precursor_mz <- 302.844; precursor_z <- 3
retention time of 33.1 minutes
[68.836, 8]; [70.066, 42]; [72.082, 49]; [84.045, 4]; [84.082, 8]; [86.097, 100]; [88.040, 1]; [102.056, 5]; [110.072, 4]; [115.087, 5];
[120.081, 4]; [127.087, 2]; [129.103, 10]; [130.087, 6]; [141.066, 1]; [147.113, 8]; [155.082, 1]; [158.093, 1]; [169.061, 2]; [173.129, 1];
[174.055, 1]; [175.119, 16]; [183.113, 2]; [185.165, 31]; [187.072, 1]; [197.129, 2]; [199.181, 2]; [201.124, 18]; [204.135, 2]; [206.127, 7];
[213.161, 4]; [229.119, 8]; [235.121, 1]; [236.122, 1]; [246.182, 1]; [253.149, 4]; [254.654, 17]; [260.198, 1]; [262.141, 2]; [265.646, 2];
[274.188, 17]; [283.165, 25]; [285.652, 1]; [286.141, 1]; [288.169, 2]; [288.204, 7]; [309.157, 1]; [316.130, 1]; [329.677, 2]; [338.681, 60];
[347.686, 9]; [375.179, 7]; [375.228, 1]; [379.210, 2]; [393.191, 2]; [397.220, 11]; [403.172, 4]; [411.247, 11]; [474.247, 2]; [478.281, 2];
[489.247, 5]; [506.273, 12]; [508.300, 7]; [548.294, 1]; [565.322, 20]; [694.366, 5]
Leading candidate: LVEGPHVR (secure)
Formula: C40H67N13O11 | Monoisotopic mass: 905.5083 Da | Matched intensity: 80% | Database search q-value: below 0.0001 | Measured neutral mass: 905.510 Da
Marked peaks:
86.097: imm. L/I
338.681: y(6)-H2O++
72.082: imm. V
70.066: imm. P
185.165: a(2)+
283.165: y(5)++
565.322: y(5)+
201.124: internal VE-CO
254.654: y(4)++
274.188: y(2)+
175.119: y(1)+
411.247: y(3)+
397.220: y(7)++
347.686: y(6)++
229.119: internal VE
508.300: y(4)+
206.127: y(3)++
694.366: y(6)+
102.056: imm. E
110.072: imm. H
84.045: imm. E-H2O
213.161: b(2)+
169.061: internal EG-H2O
127.087: internal GP-CO
286.141: internal VEG
155.082: internal GP
235.121: internal PH
548.294: y(5)-NH3+
158.093: y(1)-NH3+
187.072: internal EG

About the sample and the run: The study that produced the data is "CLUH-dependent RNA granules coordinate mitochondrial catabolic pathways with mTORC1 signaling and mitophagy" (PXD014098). The sample was taken from Mus musculus. Sample details: material: primary hepatocytes; genotype: liver-specific Cluh knockout. For digestion, trypsin was used. Fragmentation by HCD; spectra measured on Q Exactive.